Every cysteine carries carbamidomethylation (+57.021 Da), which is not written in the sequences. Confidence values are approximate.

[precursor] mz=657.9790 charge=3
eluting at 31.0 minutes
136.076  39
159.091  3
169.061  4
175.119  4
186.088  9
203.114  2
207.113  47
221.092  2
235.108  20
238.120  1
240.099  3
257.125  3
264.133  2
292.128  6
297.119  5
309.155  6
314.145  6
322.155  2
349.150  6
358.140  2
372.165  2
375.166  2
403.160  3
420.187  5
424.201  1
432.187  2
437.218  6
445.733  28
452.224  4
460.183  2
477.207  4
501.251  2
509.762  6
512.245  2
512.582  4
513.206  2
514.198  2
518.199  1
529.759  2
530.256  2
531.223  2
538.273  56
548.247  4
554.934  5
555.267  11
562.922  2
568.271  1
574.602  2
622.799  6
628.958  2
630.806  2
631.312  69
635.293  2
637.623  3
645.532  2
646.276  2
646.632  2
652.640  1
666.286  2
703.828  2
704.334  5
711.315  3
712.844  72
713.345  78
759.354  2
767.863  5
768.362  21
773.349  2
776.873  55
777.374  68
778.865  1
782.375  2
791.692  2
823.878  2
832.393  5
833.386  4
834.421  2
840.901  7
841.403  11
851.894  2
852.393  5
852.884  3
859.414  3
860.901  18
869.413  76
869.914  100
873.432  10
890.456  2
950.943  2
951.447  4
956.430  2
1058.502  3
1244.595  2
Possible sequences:
1) AYGQQYWGQPGNR(+14.02)GGYR - 0.99
Modified residues: methylation on R13
Precursor mass error: +0.8 ppm
Bond coverage: 11 of 16
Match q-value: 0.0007
Organism: Homo sapiens
Interpreted peaks: [(136.076, "immonium Y"), (159.091, "immonium W"), (175.119, "y1"), (186.088, "int. GQ"), (207.113, "a2"), (221.092, "int. YG"), (235.108, "b2"), (257.125, "int. QQ"), (264.133, "a3"), (292.128, "b3"), (314.145, "int. GQQ"), (349.150, "int. YGQ"), (372.165, "int. WGQ"), (403.160, "b4-17"), (420.187, "b4"), (437.218, "y8-17(2+)"), (445.733, "y8(2+)"), (452.224, "y4"), (477.207, "int. YGQQ"), (501.251, "y9-17(2+)"), (509.762, "y9(2+)"), (529.759, "y10-17(2+)"), (531.223, "b5-17"), (538.273, "y10(2+)"), (548.247, "b5"), (622.799, "y11-17(2+)"), (631.312, "y11(2+)"), (704.334, "y12-17(2+)"), (711.315, "b6"), (712.844, "y12(2+)"), (713.345, "y12(2+) iso1"), (768.362, "y13-17(2+)"), (776.873, "y13(2+)"), (777.374, "y13(2+) iso1"), (832.393, "y14-17(2+)"), (840.901, "y14(2+)"), (841.403, "y14(2+) iso1"), (860.901, "y15-17(2+)"), (869.413, "y15(2+)"), (869.914, "y15(2+) iso1"), (873.432, "y8-17"), (890.456, "y8"), (950.943, "y16(2+)"), (951.447, "y16(2+) iso1"), (1244.595, "y11-17")]

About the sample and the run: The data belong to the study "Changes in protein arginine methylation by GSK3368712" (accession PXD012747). Species: Homo sapiens. Enzyme used for proteolysis: trypsin. MS2 fragmentation method: HCD.